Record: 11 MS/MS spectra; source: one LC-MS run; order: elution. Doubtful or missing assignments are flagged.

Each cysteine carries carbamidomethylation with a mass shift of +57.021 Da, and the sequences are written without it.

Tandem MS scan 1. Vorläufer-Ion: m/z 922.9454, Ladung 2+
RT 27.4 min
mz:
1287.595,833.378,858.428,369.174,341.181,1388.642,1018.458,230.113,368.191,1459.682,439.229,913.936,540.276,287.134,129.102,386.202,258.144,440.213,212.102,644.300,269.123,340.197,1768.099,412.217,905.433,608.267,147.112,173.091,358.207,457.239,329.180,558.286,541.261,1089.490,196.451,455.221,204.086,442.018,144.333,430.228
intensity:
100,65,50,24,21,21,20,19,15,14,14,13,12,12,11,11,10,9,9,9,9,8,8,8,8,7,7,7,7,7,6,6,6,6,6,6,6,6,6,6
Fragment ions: y1 +K at 147.112; y5 at 608.267; y7 +PQ at 833.378; y9 +GQ at 1018.458; y10 +A at 1089.490; y12 +PT at 1287.595; y12++ at 644.300; y13 +T at 1388.642; y14 +A at 1459.682; b2 +QT at 230.113; b3 +G at 287.134; b4 +V at 386.202; b5 +A at 457.239; b6 +T at 558.286; y1-H2O at 129.102; y4-H2O at 430.228; b2-H2O at 212.102; b3-H2O at 269.123; b4-H2O at 368.191; b4-NH3 at 369.174; b5-H2O at 439.229; b5-NH3 at 440.213; b6-H2O at 540.276; b6-NH3 at 541.261; a4 at 358.207; p-H2O++ at 913.936; AT internal at 173.091; TGV internal at 258.144; TGVA internal at 329.180; PTAGQ internal at 455.221
First choice: QTGVATPTAGQPQCEATK (confidence 99%)

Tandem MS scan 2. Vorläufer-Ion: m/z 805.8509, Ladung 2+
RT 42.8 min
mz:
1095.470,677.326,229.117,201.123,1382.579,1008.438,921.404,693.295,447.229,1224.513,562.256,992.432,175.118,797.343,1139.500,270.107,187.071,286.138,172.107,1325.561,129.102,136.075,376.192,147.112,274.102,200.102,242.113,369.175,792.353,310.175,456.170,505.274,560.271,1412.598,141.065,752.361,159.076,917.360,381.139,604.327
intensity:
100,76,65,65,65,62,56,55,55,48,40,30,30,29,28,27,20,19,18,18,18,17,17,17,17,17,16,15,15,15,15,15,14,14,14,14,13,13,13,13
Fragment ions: y1 +R at 175.118; y3 +NS at 376.192; y4 +A at 447.229; y5 +D at 562.256; y6 +M at 693.295; y8 +DL at 921.404; y9 +S at 1008.438; y10 +S at 1095.470; y11 +E at 1224.513; y12 +T at 1325.561; y13 +G at 1382.579; b2 +VE at 229.117; b3 +G at 286.138; b4-H2O at 369.175; a2 at 201.123; p-NH3++ at 797.343; GT-H2O internal at 141.065; GT internal at 159.076; EG internal at 187.071
First choice: VEGTESSDLMDANSR (confidence 99%)

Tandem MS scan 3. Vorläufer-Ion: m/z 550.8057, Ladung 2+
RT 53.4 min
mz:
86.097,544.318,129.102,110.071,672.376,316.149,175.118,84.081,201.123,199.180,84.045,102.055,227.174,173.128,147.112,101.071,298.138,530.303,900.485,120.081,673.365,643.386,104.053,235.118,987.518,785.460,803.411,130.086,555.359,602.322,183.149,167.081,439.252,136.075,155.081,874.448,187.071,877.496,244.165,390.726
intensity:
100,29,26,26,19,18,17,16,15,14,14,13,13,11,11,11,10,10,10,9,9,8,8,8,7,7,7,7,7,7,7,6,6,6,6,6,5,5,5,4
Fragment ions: y1 +R at 175.118; y5 at 544.318; y6 +Q at 672.376; y7 +L at 785.460; y8 +D at 900.485; y9 +S at 987.518; b2 +LS at 201.123; b3 +D at 316.149; b3-H2O at 298.138; a2 at 173.128; imm. Q-NH3 at 84.045; imm. L/I at 86.097; imm. Q at 101.071
First choice: LSDLQGALQR (confidence 99%)

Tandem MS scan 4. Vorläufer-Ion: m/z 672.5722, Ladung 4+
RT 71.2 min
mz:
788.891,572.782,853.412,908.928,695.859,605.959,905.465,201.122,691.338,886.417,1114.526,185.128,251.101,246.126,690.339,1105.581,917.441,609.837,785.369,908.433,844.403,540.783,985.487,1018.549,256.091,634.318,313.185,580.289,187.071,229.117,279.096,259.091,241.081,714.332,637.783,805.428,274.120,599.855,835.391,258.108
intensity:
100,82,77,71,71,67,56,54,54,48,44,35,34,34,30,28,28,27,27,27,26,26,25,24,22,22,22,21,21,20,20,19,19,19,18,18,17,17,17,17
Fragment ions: y6 at 714.332; y7 +A at 785.369; y8 +T at 886.417; y9 +V at 985.487; y10 +E at 1114.526; b2 +TV at 201.122
First choice: TVCLGEGAKEESNVVEVTAMNHQGK (confidence 90%)

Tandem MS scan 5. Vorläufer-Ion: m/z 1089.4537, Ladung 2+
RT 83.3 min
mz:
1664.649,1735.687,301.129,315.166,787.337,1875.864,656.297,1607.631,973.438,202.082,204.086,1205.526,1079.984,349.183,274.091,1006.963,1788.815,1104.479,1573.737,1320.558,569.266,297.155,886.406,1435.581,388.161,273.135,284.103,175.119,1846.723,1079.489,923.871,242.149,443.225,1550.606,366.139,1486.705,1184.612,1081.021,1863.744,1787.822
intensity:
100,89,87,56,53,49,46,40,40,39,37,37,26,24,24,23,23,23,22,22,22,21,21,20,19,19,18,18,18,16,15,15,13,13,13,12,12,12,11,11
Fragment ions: y1 +R at 175.119; y3 +SS at 349.183; y5 +GY at 569.266; y6 +S at 656.297; y7 +M at 787.337; y8 +V at 886.406; y9 +S at 973.438; y10 +M at 1104.479; y11 +T at 1205.526; y12 +D at 1320.558; y13 +D at 1435.581; y14 +D at 1550.606; y15 +G at 1607.631; y16 +G at 1664.649; y17 +A at 1735.687; y18 +Q at 1863.744; b2 +NS at 202.082; b3 +L at 315.166; b4 +Q at 443.225; y18-NH3 at 1846.723; y18-NH3++ at 923.871; b3-H2O at 297.155; LQ internal at 242.149
First choice: NSLQAGGDDDTMSVMSGYSSR (confidence 99%)

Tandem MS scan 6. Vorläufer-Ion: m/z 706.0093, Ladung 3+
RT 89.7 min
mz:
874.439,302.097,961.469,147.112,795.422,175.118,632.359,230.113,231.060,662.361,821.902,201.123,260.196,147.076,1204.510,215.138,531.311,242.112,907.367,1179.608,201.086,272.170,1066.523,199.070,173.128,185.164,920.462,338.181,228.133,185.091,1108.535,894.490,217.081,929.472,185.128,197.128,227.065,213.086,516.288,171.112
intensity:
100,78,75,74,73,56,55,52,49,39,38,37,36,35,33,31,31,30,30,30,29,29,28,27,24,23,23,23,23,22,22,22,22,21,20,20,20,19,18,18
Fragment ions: y1 +K at 147.112; y2 +L at 260.196; y5 +AAE at 531.311; y6 +T at 632.359; y7 +Y at 795.422; y8 +V at 894.490; b2-H2O at 227.065; b8-H2O at 907.367; b11-H2O at 1204.510; a2 at 217.081
First choice: EDAEELHTPAEVYTAAELK (confidence 90%)

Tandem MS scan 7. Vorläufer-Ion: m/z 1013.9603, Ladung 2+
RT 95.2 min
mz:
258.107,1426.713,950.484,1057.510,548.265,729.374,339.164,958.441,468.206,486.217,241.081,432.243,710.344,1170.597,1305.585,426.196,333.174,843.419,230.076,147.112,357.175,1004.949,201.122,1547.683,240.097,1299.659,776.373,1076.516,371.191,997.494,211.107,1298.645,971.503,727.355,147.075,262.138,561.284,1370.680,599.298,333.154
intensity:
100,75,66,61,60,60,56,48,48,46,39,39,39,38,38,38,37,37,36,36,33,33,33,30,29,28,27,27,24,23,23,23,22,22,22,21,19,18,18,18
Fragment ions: y1 +K at 147.112; y12++ at 710.344; y16++ at 958.441; y4-NH3 at 371.191; p-H2O++ at 1004.949
First choice: [-17.0265]-QFFSDWRDKDETTGPSK (confidence 60%)
Apparently also in the isolation window: EVQELGAQIVDNPAEVADK/2 at m/z 1013.01, with y2 at 262.138; y3 at 333.174; b3 at 357.175; y4 at 432.243; b4 at 486.217; y5 at 561.284; y7 at 729.374; y8 at 843.419; y10 at 1057.510; y11 at 1170.597; y14 at 1426.713

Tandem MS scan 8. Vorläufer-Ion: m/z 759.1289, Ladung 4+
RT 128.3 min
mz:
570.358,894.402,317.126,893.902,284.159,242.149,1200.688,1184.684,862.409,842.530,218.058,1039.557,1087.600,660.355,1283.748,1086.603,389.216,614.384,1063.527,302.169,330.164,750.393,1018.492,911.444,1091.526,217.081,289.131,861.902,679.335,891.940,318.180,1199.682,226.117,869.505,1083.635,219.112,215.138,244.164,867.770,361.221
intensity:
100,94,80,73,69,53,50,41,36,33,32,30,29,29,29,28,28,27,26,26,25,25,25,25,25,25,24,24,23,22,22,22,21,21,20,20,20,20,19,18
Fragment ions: y6 at 614.384; y12++ at 660.355; y23+++ at 867.770; y24+++ +M at 911.444; b3 +STL at 302.169; b3-H2O at 284.159
First choice: STLMDTLFNTKFEGEPTQHNQPGVTLK (confidence 60%)
Apparently also in the isolation window: AQLSDYSDIVTTLDLAPPTKK/3 at m/z 759.40, with y5 at 570.358; y8 at 869.505; y10 at 1083.635; y11 at 1184.684; y12 at 1283.748

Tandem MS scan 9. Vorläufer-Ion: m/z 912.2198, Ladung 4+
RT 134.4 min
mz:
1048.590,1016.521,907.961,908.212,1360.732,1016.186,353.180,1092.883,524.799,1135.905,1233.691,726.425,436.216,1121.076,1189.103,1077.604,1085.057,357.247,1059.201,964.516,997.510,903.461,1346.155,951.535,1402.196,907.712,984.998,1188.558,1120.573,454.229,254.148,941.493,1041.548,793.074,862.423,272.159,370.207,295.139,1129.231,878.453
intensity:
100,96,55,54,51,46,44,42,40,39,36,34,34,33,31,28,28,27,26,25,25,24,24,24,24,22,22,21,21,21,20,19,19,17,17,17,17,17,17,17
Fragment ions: y3 +IPK at 357.247; y17++ at 941.493; y20++ +TVS at 1085.057; y21++ +A at 1120.573; y22++ +H at 1189.103; y22+++ at 793.074; y30+++ at 1016.186; y31+++ +E at 1059.201; y32+++ +T at 1092.883; b3 +QIQ at 370.207; b20++ at 984.998; b3-NH3 at 353.180; b4-NH3 at 454.229; p-H2O++++ at 907.712; p-NH3++++ at 907.961; p-NH3++++ 13C at 908.212; y30+++ 13C at 1016.521; y21++ 13C at 1121.076
First choice: QIQTEGSGLGNLAHATVSGFPADNLRPEEVAEIPK (confidence 90%)
Apparently also in the isolation window: VATIPSASSAFTPAAPSQPPQPPFPLR/3 at m/z 911.49, with b3 at 272.159; y6 at 726.425; y8 at 951.535; y9 at 1048.590; y12 at 1360.732

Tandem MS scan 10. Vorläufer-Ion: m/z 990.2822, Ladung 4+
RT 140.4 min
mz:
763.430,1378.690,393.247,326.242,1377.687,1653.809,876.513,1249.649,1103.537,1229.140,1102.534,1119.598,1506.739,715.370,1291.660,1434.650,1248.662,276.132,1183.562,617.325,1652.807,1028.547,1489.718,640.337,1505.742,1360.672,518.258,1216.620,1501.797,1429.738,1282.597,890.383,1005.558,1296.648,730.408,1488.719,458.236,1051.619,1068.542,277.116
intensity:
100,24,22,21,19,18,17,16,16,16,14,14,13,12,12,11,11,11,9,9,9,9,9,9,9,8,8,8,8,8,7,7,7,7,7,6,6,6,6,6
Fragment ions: y13 at 1429.738; y13++ at 715.370; y23++ at 1229.140; b2 +FE at 277.116; b11 at 1291.660; b13 +PL at 1501.797
First choice: FELITHPLPDQPLPPQSTLPHGLPPTSLSLETEVEK (confidence 60%)

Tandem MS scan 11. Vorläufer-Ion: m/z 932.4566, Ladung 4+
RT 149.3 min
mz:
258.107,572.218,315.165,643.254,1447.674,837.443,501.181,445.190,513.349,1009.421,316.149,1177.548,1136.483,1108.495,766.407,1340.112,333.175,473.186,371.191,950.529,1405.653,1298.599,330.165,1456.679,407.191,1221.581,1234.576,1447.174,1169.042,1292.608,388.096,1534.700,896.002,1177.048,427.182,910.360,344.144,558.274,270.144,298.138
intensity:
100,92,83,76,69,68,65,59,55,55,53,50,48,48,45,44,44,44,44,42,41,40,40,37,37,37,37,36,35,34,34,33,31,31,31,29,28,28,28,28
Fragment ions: y3 +NSL at 333.175; b3 +TID at 330.165; b4 +D at 445.190; b5 +L at 558.274; b25++ at 1405.653; y3-H2O at 315.165; y3-NH3 at 316.149; b4-H2O at 427.182; b26-H2O++ at 1447.174; b26-NH3++ at 1447.674; IDD internal at 344.144; LQE internal at 371.191; DDLE internal at 473.186
First choice: TIDDLEENLSTAKEENVGMHQVLDQTLQELNSL (confidence 60%)

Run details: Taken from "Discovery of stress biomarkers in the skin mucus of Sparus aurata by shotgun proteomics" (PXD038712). The sample under study is from Sparus aurata. Conditions of this sample: material: skin mucus; treatment: hypoxia. The digesting enzyme was trypsin. Spectra from Q Exactive.